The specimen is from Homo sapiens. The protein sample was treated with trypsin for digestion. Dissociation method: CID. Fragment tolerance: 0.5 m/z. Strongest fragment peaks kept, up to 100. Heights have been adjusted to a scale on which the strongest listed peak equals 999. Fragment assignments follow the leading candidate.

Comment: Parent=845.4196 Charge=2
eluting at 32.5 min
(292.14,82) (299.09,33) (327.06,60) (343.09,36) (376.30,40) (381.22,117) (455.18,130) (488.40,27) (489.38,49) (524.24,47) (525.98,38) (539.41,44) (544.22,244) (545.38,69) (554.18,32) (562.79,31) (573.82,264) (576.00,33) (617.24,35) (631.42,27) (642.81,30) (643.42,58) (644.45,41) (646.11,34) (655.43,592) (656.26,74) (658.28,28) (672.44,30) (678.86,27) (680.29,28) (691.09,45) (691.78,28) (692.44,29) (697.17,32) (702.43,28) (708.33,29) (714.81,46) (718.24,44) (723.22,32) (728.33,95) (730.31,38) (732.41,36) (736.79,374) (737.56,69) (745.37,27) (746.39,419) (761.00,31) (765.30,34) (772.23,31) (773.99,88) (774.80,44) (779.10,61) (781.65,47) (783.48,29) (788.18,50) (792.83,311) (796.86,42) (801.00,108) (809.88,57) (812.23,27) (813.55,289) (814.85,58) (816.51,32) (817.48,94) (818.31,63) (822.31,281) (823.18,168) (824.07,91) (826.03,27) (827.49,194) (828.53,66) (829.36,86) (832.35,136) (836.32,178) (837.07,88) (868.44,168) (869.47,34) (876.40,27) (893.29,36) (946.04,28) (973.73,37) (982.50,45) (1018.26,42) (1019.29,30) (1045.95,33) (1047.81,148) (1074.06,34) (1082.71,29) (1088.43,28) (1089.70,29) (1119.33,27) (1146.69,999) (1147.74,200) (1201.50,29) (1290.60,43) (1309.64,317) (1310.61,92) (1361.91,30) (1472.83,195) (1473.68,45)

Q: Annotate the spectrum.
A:
381.22 y3
544.22 y4
643.42 y5
868.44 y7
982.50 y8
708.33 b4
822.31 b5
1146.69 b8
1309.64 b9
1472.83 b10
836.32 precursor-H2O++
545.38 y4 iso1
823.18 b5 iso1
869.47 y7 iso1
1147.74 b8 iso1
1310.61 b9 iso1
1473.68 b10 iso1

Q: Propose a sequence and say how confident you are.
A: (+229.16)-FTETNPQVYYQA (0.99)